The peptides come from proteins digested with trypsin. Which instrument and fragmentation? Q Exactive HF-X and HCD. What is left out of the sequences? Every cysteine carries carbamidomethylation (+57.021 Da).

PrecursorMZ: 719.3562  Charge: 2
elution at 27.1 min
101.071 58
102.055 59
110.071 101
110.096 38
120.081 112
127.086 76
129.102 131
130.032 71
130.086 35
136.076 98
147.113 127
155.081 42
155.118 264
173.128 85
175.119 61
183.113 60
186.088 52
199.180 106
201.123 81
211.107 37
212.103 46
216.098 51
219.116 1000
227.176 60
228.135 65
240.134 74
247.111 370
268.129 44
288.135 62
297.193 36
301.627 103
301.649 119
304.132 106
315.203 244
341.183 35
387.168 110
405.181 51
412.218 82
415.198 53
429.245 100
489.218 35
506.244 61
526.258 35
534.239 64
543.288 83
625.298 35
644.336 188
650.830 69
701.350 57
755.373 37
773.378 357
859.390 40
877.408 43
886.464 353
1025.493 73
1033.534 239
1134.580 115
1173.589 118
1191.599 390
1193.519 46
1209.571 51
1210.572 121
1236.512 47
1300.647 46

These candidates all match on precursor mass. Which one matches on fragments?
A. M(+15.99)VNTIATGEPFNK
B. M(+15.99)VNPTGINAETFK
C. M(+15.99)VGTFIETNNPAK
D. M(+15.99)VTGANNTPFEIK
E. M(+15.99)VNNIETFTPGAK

C, namely M(+15.99)VGTFIETNNPAK.

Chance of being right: 99%
Marked peaks:
m/z 102.055: E immonium
m/z 120.081: F immonium
m/z 129.102: y1-H2O
m/z 130.086: y1-NH3
m/z 147.113: y1
m/z 183.113: b2-CH4SO
m/z 201.123: y2-NH3
m/z 212.103: int NP
m/z 216.098: int TN
m/z 219.116: a2
m/z 240.134: b3-CH4SO
m/z 247.111: b2
m/z 297.193: y3-H2O
m/z 304.132: b3
m/z 315.203: y3
m/z 341.183: b4-CH4SO
m/z 387.168: b4-H2O
m/z 405.181: b4
m/z 412.218: y4-NH3
m/z 429.245: y4
m/z 526.258: y5-NH3
m/z 534.239: b5-H2O
m/z 543.288: y5
m/z 644.336: y6
m/z 755.373: y7-H2O
m/z 773.378: y7
m/z 877.408: b8-H2O
m/z 886.464: y8
m/z 1033.534: y9
m/z 1134.580: y10
m/z 1173.589: y11-H2O
m/z 1191.599: y11